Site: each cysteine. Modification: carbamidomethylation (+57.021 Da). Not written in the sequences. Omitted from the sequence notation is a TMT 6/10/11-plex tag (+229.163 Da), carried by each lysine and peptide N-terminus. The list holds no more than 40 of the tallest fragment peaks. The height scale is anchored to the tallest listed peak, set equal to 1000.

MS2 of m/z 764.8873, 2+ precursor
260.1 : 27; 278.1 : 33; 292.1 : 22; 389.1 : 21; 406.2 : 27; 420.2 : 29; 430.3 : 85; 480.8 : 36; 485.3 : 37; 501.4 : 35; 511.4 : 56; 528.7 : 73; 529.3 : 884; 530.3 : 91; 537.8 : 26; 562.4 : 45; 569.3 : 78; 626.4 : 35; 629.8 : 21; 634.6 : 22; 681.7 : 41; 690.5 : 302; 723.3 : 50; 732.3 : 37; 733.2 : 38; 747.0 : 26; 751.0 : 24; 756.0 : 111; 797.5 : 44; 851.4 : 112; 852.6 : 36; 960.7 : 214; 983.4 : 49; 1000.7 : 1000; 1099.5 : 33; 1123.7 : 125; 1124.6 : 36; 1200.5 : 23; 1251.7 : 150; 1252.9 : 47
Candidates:
1) VTVPGNYYQQM (high, 99%)
Molecular formula: C66[13C]4H106N15[15N]O20S
Precursor mass error: +0.4 ppm
Intensity explained: 77%
Cleavages seen: 8 of 10
Protein: IgGFc-binding protein (FCGBP, Q9Y6R7)
Location: 1376-1386
Organism: Homo sapiens
Peak assignments: 278.1 is y(2), 406.2 is y(3), 569.3 is y(4), 732.3 is y(5), 1000.7 is y(8), 1099.5 is y(9), 1200.5 is y(10), 430.3 is b(2), 529.3 is b(3), 626.4 is b(4), 797.5 is b(6), 960.7 is b(7), 1123.7 is b(8), 1251.7 is b(9), 260.1 is y(2)-H2O, 983.4 is y(8)-NH3, 511.4 is b(3)-H2O, 501.4 is a(3), 756.0 is parent-H2O²⁺, 530.3 is b(3) isotope, 1124.6 is b(8) isotope, 1252.9 is b(9) isotope

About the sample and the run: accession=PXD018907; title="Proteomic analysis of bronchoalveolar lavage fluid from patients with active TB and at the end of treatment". The sample was sourced from Homo sapiens. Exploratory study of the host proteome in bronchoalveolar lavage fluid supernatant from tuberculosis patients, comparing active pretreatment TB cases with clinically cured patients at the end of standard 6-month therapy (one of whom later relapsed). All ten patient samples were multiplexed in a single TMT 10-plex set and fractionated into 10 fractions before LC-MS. The sample: material: bronchoalveolar lavage fluid supernatant; mixed groups: active TB pretreatment and end of treatment in one TMT set; extract: albumin and IgG depleted, C18 StageTip fractionated peptides; fraction: fraction 4. Proteins were proteolysed with trypsin. Fragmentation by CID; spectra measured on Orbitrap Fusion Lumos. Fragment tolerance: 0.5 m/z.